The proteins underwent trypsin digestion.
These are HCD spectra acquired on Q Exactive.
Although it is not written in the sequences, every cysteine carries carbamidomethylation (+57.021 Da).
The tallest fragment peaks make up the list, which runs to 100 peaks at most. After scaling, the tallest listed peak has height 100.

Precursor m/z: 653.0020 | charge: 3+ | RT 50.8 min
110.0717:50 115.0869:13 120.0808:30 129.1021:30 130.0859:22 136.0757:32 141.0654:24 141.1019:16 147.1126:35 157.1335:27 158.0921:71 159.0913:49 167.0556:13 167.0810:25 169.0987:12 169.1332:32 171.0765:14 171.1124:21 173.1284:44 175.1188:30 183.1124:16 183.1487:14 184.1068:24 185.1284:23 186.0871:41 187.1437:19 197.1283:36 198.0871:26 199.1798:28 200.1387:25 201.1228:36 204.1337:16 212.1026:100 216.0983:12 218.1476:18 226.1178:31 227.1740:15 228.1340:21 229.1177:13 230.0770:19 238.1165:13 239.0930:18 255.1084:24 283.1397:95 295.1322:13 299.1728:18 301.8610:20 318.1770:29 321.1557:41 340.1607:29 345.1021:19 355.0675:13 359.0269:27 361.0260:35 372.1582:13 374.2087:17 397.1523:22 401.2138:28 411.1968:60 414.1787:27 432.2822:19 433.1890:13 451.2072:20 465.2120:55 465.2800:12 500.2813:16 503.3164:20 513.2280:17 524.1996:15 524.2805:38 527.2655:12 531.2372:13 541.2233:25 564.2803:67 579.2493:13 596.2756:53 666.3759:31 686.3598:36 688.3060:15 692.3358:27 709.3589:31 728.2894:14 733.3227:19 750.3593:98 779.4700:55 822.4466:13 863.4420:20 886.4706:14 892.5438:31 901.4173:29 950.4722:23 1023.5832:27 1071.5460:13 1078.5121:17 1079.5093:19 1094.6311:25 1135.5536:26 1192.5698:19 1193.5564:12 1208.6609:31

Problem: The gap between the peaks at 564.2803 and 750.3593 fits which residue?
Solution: The match is tryptophan (W): gap 186.0790, residue mass 186.0793.

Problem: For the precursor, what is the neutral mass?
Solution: 1955.984 Da, calculated as (m/z − 1.00728) × 3.

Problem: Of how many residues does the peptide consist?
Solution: 19 residues in total.

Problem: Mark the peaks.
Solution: 147.1126 y1 +K; 204.1337 y2 +G; 318.1770 y3 +N; 465.2120 y4 +M[Oxidation]; 564.2803 y5 +V; 750.3593 y6 +W; 863.4420 y7 +L; 950.4722 y8 +S; 1135.5536 y11 +GGA; 186.0871 b2 +NA; 283.1397 b3 +P; 411.1968 b4 +Q; 596.2756 b6 +NA; 709.3589 b7 +I; 822.4466 b8 +I; 129.1021 y1-H2O; 130.0859 y1-NH3; 401.2138 y4-CH4SO; 500.2813 y5-CH4SO; 686.3598 y6-CH4SO; 886.4706 y8-CH4SO; 579.2493 b6-NH3; 692.3358 b7-NH3; 158.0921 a2; 198.0871 int(GAS-H2O); 216.0983 int(GAS); 228.1340 int(IGG); 299.1728 int(NAI); 340.1607 int(PQN); 433.1890 int(WVM[Oxidation]); 524.2805 int(PQNAI); 159.0913 immonium W

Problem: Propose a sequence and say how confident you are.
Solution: NAPQNAIIGGASLWVM[Oxidation]NGK - near certain, 99%

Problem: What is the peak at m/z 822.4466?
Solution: The signal at m/z 822.4466 corresponds to b8, namely the first 8 residues (NAPQNAII), charge 1+.

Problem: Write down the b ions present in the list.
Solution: b2, b3, b4, b6, b7 and b8.